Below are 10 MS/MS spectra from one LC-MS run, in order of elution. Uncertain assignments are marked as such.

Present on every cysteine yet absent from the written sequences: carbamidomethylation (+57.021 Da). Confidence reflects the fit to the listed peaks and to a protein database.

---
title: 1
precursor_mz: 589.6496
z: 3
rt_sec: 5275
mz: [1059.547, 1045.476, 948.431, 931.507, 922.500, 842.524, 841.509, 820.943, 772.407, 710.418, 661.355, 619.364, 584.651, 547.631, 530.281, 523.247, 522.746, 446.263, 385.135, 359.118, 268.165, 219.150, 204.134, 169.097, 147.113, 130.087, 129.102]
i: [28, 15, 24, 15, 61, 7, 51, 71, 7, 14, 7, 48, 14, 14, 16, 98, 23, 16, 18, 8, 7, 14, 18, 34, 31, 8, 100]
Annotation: 147.113 is y1 +K; 446.263 is y4 +VEA; 841.509 is y8; 619.364 is y12^2; 359.118 is b4; 129.102 is y1-18; 130.087 is y1-17; 268.165 is int(VAP)
Suggested sequence: AGDDVAPAVEPAVKVEAK with an M+1 precursor, probability 0.90

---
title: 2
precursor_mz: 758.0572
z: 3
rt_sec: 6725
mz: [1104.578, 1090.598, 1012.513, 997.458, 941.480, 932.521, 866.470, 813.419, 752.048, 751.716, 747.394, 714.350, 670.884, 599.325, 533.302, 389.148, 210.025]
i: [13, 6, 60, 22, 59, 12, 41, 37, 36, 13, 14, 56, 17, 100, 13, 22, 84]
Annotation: 533.302 is y5; 747.394 is y7 +VD; 932.521 is y9 +GK; 1090.598 is y11 +GT; 866.470 is y18^2; 997.458 is b10; 751.716 is precursor-18^3; 752.048 is precursor-17^3
Suggested sequence: TSVDHGTALDLAGTGKVDTGSLR with an M+1 precursor, probability 0.90

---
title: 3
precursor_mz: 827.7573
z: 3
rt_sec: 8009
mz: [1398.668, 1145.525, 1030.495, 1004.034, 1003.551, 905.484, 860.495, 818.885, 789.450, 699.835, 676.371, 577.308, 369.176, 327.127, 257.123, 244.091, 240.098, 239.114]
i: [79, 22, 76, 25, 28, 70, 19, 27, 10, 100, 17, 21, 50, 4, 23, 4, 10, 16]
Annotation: 577.308 is y5; 676.371 is y6 +V; 789.450 is y7 +L; 860.495 is y8 +A; 905.484 is y17^2; 1003.551 is y19^2 +PV; 327.127 is b4-18; 244.091 is int(GGE)
Suggested sequence: ETGGEPVPQSHSTVNVALVYAAPR with an M+2 precursor, probability 0.90

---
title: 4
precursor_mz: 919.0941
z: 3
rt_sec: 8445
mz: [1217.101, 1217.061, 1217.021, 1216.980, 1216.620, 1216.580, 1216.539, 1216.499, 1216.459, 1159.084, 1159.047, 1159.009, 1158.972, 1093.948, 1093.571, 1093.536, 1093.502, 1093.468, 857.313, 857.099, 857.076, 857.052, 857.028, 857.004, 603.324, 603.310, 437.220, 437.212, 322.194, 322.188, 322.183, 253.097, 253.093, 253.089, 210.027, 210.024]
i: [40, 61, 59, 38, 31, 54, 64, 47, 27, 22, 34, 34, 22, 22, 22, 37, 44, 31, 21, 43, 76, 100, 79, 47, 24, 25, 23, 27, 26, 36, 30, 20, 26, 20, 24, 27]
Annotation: 603.310 is y12^2; 1093.502 is y21^2; 1159.047 is y22^2 +M; 1216.539 is y23^2 +D; 857.052 is y24^3 +H; 322.188 is b3 +ALH; 437.212 is b4 +D
Suggested sequence: ALHDMGCYEVSLGDTIGTGTAGDTRR with an M+2 precursor, probability 0.60

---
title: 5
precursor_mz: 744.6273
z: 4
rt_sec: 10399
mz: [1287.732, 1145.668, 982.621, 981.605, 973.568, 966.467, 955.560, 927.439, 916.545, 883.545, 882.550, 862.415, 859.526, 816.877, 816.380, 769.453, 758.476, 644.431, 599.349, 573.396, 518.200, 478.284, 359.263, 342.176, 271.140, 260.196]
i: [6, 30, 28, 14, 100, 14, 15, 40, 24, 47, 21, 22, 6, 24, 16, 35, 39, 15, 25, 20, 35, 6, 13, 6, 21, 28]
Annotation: 260.196 is y2 +LK; 359.263 is y3 +V; 573.396 is y5 +TL; 644.431 is y6 +A; 758.476 is y7 +N; 859.526 is y8 +T; 916.545 is y9 +G; 973.568 is y10 +G; 927.439 is b17^2; 955.560 is y10-18; 478.284 is y10-18^2; 816.380 is b15-18^2; 816.877 is b15-17^2
Suggested sequence: ETIENAKIDTVM[Oxidation]SNSFGFGGTNATLVLK with an M+2 precursor, probability 0.85

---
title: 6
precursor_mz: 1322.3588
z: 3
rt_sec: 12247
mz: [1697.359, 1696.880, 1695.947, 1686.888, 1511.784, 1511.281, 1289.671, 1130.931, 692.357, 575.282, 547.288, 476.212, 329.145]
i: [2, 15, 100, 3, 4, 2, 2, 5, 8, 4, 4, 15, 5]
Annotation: 692.357 is y6; 1511.281 is y27^2; 476.212 is b4; 575.282 is b5 +V; 1686.888 is y31-17^2; 547.288 is a5; 1511.784 is y27^2 13C
Suggested sequence: FVNDVPTGIYTIPEISSIGKNEQELTQAKVPYEVGK with an M+1 precursor, probability 0.50 / FVNDVPTGIYTIPEISSIGKN[Deamidated]EQELTQAKVPYEVGK, probability 0.05
The 1 Da shift has two readings: isotope or deamidation.

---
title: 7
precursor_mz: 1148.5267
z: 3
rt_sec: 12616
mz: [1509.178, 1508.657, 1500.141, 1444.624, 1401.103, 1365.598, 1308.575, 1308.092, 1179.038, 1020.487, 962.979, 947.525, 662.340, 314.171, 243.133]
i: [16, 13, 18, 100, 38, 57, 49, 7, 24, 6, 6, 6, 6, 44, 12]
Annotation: 662.340 is y6; 947.525 is y9 +TAL; 962.979 is y17^2; 1020.487 is y18^2 +D; 1179.038 is y21^2 +SDD; 1308.575 is y24^2 +GSN[Deamidated]; 1365.598 is y25^2 +N; 1401.103 is y26^2 +A; 1444.624 is y27^2 +S; 1508.657 is y28^2 +Q; 243.133 is b2 +EL; 314.171 is b3 +A; 1500.141 is y28-17^2
Suggested sequence: ELALQSANGSN[Deamidated]SDDDRASMQQEFTALSGELTR with an M+1 precursor, probability 0.50 / ELALQSAN[Deamidated]GSNSDDDRASMQQEFTALSGELTR with an M+1 precursor, probability 0.40

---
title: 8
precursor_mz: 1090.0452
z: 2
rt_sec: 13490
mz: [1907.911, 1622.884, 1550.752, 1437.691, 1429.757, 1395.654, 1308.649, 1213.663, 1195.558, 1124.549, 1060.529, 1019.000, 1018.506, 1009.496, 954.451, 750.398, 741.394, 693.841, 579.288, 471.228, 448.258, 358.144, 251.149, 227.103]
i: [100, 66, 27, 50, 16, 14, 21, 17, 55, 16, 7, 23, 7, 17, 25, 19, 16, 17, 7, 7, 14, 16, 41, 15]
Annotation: 448.258 is y4; 579.288 is y5 +M; 1009.496 is y9; 1124.549 is y10 +D; 1195.558 is y11 +A; 1308.649 is y12 +L; 1437.691 is y13 +E; 1550.752 is y14 +I; 1907.911 is y17 +PEM; 954.451 is y17^2; 1018.506 is y18^2 +K; 741.394 is b7; 227.103 is int(PE); 358.144 is int(PEM); 471.228 is int(PEMI); 1019.000 is y18^2 13C
Suggested sequence: AAKPEMIELADTVTEMGMLK with an M+1 precursor, probability 0.99

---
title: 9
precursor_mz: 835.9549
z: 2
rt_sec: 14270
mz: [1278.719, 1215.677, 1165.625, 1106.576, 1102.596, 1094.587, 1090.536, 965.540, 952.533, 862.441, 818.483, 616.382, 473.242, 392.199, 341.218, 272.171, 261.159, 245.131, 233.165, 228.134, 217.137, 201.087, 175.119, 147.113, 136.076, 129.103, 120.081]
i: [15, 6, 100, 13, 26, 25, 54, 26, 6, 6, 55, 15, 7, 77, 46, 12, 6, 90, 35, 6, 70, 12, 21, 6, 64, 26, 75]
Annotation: 147.113 is y1 +K; 818.483 is y7; 965.540 is y8 +F; 1094.587 is y9 +E; 1165.625 is y10 +A; 1278.719 is y11 +I; 245.131 is b2 +ML; 392.199 is b3 +F; 129.103 is y1-18; 217.137 is a2; 201.087 is int(AE); 233.165 is int(LF-28); 261.159 is int(LF); 120.081 is imm F
Suggested sequence: MLFIAEFPELFGKK with an M+1 precursor, probability 0.99

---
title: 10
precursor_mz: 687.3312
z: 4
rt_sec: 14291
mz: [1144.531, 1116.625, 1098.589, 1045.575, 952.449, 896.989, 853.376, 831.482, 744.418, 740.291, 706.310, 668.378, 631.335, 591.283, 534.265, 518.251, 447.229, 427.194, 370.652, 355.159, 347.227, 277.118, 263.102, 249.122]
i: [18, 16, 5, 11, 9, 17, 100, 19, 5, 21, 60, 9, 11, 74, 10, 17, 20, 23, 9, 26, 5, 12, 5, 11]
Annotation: 447.229 is y4; 534.265 is y5 +S; 591.283 is y6 +G; 706.310 is y7 +D; 853.376 is y8 +F; 427.194 is y8^2; 952.449 is y9 +V; 355.159 is b4-18; 263.102 is int(FD)
Suggested sequence: ETAALGAWLIHYSTDYVFDGSGSQR with an M+2 precursor, probability 0.90

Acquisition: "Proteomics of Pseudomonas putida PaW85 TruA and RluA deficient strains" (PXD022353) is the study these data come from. Organism: Pseudomonas putida KT2440. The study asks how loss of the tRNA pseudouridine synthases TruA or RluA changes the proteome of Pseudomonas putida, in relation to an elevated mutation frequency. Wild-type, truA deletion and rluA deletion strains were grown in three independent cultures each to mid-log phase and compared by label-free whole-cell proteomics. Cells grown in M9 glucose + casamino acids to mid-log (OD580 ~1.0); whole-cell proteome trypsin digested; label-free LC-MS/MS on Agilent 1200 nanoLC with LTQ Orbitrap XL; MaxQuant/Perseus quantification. Sample details: strain: PaW85 (KT2440 isogenic); material: whole cells; genotype: rluA deletion; medium: M9 glucose + casamino acids; time: mid-log phase. The digestion used trypsin. MS used: LTQ Orbitrap XL.